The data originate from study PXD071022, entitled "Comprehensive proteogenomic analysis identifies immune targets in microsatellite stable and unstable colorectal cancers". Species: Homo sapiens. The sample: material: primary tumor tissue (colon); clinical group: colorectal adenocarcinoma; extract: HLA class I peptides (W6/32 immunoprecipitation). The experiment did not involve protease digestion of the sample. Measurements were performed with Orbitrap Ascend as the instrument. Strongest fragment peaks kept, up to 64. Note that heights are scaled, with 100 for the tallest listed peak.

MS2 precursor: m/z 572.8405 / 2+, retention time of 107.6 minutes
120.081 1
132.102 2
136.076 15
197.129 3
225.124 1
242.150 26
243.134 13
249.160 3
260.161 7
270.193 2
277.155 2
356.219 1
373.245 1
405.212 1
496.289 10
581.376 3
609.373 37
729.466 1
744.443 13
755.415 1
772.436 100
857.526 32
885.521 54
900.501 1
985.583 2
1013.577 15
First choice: RLPEIYIQL (0.99)
Mods: none
Chemical formula: C54H89N13O14
Error: +1.1 ppm
Intensity explained: 98%
Bonds covered: 6 of 8
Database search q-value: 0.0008
Taxon: Homo sapiens
Measured neutral mass: 1143.666 Da
Order not shown by the fragments: R1-L2, P3-E4
Fragment annotation:
120.081 1 ?
132.102 2 y1
136.076 15 immonium Y
197.129 3 ?
225.124 1 ?
242.150 26 y2-H2O
243.134 13 y2-NH3
249.160 3 int. IY-CO
260.161 7 y2
270.193 2 b2
277.155 2 int. IY
356.219 1 y3-NH3
373.245 1 y3
405.212 1 int. YIQ
496.289 10 b4
581.376 3 a5
609.373 37 b5
729.466 1 ?
744.443 13 a6
755.415 1 b6-NH3
772.436 100 b6
857.526 32 a7
885.521 54 b7
900.501 1 ?
985.583 2 a8
1013.577 15 b8